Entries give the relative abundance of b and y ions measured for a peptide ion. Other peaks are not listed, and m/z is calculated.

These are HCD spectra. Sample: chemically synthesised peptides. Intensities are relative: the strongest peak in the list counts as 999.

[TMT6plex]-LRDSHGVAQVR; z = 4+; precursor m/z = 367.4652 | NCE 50
175.119 999 y1
250.181 290 b2++
274.187 310 y2
299.170 50 b6+++
307.695 779 b3++
343.254 270 b1
351.211 200 b4++
402.246 170 y3
419.740 80 b5++
448.251 50 b6++
473.283 360 y4
499.355 40 b2
572.352 50 y5
701.414 60 b4

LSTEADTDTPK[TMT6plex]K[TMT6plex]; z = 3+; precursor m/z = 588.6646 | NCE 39
201.123 110 b2
367.270 20 y2++
376.276 140 y1
415.797 500 y3++
466.321 999 y4++
523.834 210 y5++
574.358 519 y6++
631.871 390 y7++
667.390 490 y8++
731.911 130 y9++
733.534 10 y2
782.435 90 y10++
825.951 70 y11++
830.586 80 y3
931.634 20 y4
1046.661 10 y5

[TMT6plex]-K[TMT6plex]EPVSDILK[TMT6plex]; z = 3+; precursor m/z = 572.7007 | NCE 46
294.218 160 b1++
358.739 400 b2++
359.239 120 y4++
376.276 569 y1
407.265 280 b3++
456.800 130 b4++
489.360 410 y2
500.316 70 b5++
500.816 20 y7++
557.829 999 b6++
587.428 190 b1
602.444 270 y3
614.371 40 b7++
670.913 10 b8++
716.471 150 b2
717.471 120 y4
804.503 150 y5
813.523 30 b3
903.571 30 y6
912.592 20 b4
999.624 20 b5
1000.624 110 y7
1114.651 180 b6
1129.667 20 y8
1227.735 10 b7

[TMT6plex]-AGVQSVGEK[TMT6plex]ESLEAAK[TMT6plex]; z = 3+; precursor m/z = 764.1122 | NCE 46
301.207 599 b1
358.229 999 b2
376.276 609 y1
447.313 370 y2
457.297 649 b3
518.350 370 y3
585.356 539 b4
647.393 170 y4
657.893 40 b9++
667.408 30 y8++
672.388 400 b5
722.414 80 b10++
765.930 70 b11++
771.456 130 b6
822.472 30 b12++
828.478 110 b7
847.509 110 y6
886.993 40 b13++
917.520 10 y13++
922.512 10 b14++
957.520 120 b8
976.551 60 y7

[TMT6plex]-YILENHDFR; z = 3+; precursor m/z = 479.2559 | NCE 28
175.119 180 y1
287.640 420 y4++
322.187 999 y2
344.662 420 y5++
393.234 200 b1
409.183 50 y6++
437.214 390 y3
465.725 40 y7++
500.277 110 b6++
506.318 689 b2
522.267 30 y8++
557.790 619 b7++
574.273 270 y4
619.402 440 b3
631.324 40 b8++
688.316 280 y5
748.444 460 b4
817.359 170 y6
862.487 320 b5
930.443 50 y7

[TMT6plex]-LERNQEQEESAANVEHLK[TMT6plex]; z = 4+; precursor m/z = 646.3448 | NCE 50
313.713 70 y3++
314.703 40 b3++
343.254 170 b1
371.724 70 b4++
376.276 999 y1
435.753 70 b5++
472.297 160 b2
489.360 699 y2
500.275 230 b6++
564.304 250 b7++
626.419 150 y3
628.825 430 b8++
693.347 629 b9++
736.863 470 b10++
742.441 60 b4
755.461 60 y4
772.381 190 b11++
807.900 50 b12++
864.921 40 b13++
870.500 50 b5
999.542 70 b6
1127.601 50 b7
1256.643 30 b8
1385.686 30 b9

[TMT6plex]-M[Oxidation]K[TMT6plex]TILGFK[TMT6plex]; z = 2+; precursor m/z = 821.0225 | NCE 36
376.276 799 y1
377.206 100 b1
474.801 20 b4++
523.344 310 y2
531.343 30 b5++
559.854 20 b6++
580.366 999 y3
632.923 380 y7++
693.450 759 y4
734.464 100 b2
806.534 589 y5
835.511 100 b3
907.581 490 y6
948.595 130 b4
1061.679 170 b5
1118.701 80 b6
1264.839 280 y7

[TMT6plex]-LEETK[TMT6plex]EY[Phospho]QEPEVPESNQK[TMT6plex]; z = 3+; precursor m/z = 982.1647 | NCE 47
343.254 629 b1
376.276 999 y1
472.297 749 b2
504.334 420 y2
530.326 100 b5++
594.847 280 b6++
601.339 609 b3
618.377 350 y3
702.387 380 b4
705.409 559 y4
716.362 120 b7++
834.452 170 y5
844.913 110 b9++
931.505 939 y6
1030.573 200 y7
1059.645 100 b5

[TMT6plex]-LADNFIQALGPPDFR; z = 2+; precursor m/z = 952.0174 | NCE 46
175.119 400 y1
322.187 999 y2
343.254 370 b1
414.291 140 b2
437.214 10 y3
529.318 470 b3
534.267 30 y4
631.320 50 y5
643.361 410 b4
688.341 50 y6
790.430 290 b5
801.425 20 y7
872.462 30 y8
903.514 80 b6
1000.521 10 y9
1031.572 60 b7
1102.609 10 b8
1113.605 10 y10
1374.716 20 y12

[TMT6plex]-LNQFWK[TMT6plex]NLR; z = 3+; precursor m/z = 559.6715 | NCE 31
175.119 999 y1
585.356 666 b3
638.384 666 b6++
667.880 666 y8++
695.406 999 b7++
732.424 333 b4
751.948 999 b8++